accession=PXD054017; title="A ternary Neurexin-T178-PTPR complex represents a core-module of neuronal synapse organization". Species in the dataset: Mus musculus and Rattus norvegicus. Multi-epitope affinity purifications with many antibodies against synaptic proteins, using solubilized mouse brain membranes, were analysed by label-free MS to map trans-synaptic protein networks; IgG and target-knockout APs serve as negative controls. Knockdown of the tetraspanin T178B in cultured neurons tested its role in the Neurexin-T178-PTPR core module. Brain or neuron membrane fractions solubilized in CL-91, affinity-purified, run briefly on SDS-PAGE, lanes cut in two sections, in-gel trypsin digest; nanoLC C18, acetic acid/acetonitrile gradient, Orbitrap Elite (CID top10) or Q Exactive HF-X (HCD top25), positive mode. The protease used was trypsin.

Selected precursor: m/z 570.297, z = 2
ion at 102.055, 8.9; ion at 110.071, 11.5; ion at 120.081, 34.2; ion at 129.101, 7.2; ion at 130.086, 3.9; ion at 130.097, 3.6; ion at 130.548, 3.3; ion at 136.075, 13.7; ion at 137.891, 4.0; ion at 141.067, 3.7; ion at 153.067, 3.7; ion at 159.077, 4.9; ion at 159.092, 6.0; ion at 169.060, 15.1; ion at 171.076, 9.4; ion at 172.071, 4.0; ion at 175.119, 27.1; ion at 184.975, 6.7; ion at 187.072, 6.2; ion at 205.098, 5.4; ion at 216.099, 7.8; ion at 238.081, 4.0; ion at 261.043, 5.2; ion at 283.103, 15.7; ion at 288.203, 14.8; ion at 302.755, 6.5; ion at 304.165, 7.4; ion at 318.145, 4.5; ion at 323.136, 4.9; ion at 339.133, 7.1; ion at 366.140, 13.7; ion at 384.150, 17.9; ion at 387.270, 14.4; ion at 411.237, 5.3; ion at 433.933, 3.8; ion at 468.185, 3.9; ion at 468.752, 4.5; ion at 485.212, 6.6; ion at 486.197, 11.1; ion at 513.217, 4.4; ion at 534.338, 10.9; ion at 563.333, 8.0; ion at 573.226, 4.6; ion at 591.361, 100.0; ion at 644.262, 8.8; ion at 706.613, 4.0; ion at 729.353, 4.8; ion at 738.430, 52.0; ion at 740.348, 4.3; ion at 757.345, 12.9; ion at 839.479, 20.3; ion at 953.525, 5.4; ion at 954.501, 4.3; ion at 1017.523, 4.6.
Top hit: EGNTFGFVIR
ID confidence: 99%
Elemental formula: C52H78N14O15
Calculated mass: 1138.5771 Da
Bond coverage: 8 of 9
Residues whose order the peaks leave open: E1-G2
What each peak is:
a1	102.055
F immonium	120.081
a2	159.077
b2-H2O	169.060
internal GN	172.071
y1	175.119
b2	187.072
internal FG	205.098
internal NT	216.099
b3-H2O	283.103
y2	288.203
internal GFV	304.165
b4-H2O	384.150
y3	387.270
y7-H2O^2	411.237
y8-NH3^2	468.752
y4	534.338
y5	591.361
y6	738.430
y7	839.479
y8	953.525